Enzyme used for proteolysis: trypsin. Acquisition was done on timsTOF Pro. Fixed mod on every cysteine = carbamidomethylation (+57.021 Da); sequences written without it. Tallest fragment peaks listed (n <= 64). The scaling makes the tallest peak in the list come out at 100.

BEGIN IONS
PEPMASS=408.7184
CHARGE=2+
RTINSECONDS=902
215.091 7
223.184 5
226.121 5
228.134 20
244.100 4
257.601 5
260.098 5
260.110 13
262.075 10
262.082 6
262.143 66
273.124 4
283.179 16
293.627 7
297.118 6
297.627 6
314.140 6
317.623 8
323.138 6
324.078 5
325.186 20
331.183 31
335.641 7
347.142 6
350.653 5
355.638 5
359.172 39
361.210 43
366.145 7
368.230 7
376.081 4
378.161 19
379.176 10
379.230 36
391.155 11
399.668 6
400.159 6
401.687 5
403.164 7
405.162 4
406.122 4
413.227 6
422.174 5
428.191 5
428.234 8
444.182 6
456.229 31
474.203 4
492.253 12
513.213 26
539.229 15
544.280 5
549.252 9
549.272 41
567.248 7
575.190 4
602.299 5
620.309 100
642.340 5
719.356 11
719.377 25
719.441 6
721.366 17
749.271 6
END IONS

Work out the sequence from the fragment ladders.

The 2+ precursor ion, m/z 408.7184, has neutral mass 815.422 Da.

Take water plus a proton (19.018) as the start and read the y series from the C-terminus:
y2 262.143: +243.125 = possibly D + K, or R + S
y3 361.210: +99.067 = V
y4 492.253: +131.043 = M
y5 549.272: +57.019 = G
y6 620.309: +71.037 = A
y7 719.377: +99.068 = V
What is left from the last y ion to MH+: 97.05 = P

We read the b series from the N-terminus, starting from a proton (1.007):
b ion 325.186: +324.179 = residues not identified by this step
b ion 456.229: +131.043 = M
(MH+ - H2O) less the final b ion: 342.19 = possibly R + W

Sequence with mass gaps: PVAGMV[gap 243.125].

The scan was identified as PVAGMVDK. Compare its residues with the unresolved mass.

DK weighs 243.122, for the gap of 243.125.
The peptide's calculated mass is 815.421 Da.

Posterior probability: 99%
Annotated peaks: 228.134 internal VAG, 262.143 y2, 325.186 b4, 361.210 y3, 403.164 internal GMVD, 428.234 a5, 456.229 b5, 492.253 y4, 549.272 y5, 602.299 y6-H2O, 620.309 y6, 719.377 y7